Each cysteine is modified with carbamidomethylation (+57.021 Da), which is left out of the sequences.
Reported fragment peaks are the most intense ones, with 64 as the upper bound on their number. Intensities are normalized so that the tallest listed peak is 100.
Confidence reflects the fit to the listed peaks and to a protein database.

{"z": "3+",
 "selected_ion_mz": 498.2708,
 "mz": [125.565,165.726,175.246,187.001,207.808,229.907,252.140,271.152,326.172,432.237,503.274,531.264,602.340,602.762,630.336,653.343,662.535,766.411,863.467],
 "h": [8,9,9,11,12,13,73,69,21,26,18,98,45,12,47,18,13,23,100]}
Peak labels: 653.343 y5 | 766.411 y6 +L | 863.467 y7 +P | 432.237 y7^2 | 271.152 b2 +RN | 531.264 b4 +PY | 630.336 b5 +V | 503.274 a4 | 602.340 a5 | 326.172 int PLD
Best match: RNPYVPLDMFLK (prob. 90%)
PTMs: none; Elemental formula: C70H109N17O17S; Calculated monoisotopic mass: 1491.7908 Da; Precursor mass error: -0.2 ppm; Taxon: Trichoplusia ni; Order not shown by the fragments: R1-N2, P3-Y4, D8-K12

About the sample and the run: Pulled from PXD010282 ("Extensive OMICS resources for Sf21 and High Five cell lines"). The study's record names Spodoptera frugiperda and Trichoplusia ni. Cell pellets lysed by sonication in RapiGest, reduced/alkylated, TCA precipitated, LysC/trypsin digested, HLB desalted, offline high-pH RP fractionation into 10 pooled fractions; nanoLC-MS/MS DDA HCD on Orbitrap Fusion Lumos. Cleavage enzyme: trypsin. Multiply charged fragments may be listed at their singly charged m/z, since the data were charge-deconvoluted.